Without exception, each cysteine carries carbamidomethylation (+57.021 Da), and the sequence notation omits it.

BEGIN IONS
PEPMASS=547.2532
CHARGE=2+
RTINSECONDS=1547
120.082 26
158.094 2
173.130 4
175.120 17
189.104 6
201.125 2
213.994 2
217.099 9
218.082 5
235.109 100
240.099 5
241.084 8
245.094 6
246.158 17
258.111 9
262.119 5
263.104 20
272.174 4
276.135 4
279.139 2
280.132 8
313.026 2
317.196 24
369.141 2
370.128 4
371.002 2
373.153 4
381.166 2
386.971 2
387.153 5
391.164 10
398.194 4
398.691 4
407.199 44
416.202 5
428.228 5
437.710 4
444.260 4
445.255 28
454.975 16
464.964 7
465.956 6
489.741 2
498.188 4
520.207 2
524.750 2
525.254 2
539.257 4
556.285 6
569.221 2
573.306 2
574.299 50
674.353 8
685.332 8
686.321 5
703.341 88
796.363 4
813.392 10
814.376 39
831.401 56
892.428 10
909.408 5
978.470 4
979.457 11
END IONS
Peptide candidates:
1. N[Deamidated]FQEEQAAR (99%)
Elemental formula: C45H68N14O18
Calculated monoisotopic mass: 1092.4836 Da
Bond coverage: 8 of 8
Source protein: Ras and Rab interactor 2 (RIN2, Q8WYP3)
Observed mass: 1092.492 Da
Order not fixed by the main ion series: none
Fragment annotation: 120.08 is immonium F, 158.09 is y1-NH3, 175.12 is y1, 235.11 is a2, 240.10 is int(QE-H2O), 245.09 is b2-H2O, 246.16 is y2, 258.11 is int(QE), 263.10 is b2, 276.14 is int(FQ), 279.14 is y5-NH3++, 317.20 is y3, 369.14 is int(QEE-H2O), 373.15 is b3-H2O, 387.15 is int(QEE), 391.16 is b3, 407.20 is y7-H2O++, 416.20 is y7++, 428.23 is y4-NH3, 445.26 is y4, 489.74 is y8++, 520.21 is b4, 556.29 is y5-H2O, 574.30 is y5, 685.33 is y6-H2O, 686.32 is y6-NH3, 703.34 is y6, 813.39 is y7-H2O, 814.38 is y7-NH3, 831.40 is y7, 978.47 is y8

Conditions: Organism of origin: Homo sapiens. Proteins were digested with trypsin. Fragmentation = HCD.